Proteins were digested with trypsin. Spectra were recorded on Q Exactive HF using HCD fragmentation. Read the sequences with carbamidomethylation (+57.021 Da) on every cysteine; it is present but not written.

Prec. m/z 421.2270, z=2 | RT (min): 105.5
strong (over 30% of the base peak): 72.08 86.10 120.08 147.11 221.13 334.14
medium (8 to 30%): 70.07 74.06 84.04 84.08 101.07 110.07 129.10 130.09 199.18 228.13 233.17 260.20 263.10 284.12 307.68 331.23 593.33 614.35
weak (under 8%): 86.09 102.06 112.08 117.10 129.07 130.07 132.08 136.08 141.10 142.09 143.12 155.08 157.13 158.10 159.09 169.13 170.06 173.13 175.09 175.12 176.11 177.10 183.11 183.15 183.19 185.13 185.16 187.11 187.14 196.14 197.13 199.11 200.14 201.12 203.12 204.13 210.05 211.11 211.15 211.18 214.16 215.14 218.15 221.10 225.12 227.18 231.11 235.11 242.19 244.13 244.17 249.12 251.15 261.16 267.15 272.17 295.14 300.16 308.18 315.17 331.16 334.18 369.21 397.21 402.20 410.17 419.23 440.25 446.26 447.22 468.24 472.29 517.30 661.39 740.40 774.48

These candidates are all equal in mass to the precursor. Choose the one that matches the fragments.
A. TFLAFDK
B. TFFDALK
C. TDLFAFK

B (TFFDALK). Matched b and y fragment ions: 4 for A, 7 for B and 2 for C.

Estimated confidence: 99%
Peak assignments:
147.11  y1+
260.20  y2+
331.23  y3+
446.26  y4+
593.33  y5+
740.40  y6+
249.12  b2+
129.10  y1-H2O+
130.09  y1-NH3+
242.19  y2-H2O+
231.11  b2-H2O+
74.06  a1+
221.13  a2+
157.13  int(AL-CO)
185.13  int(AL)
235.11  int(FD-CO)
263.10  int(FD)
267.15  int(FF-CO)
295.14  int(FF)
300.16  int(DAL)
334.14  int(FDA)
410.17  int(FFD)
447.22  int(FDAL)
84.08  Imm-K-NH3
86.10  Imm-L/I
120.08  Imm-F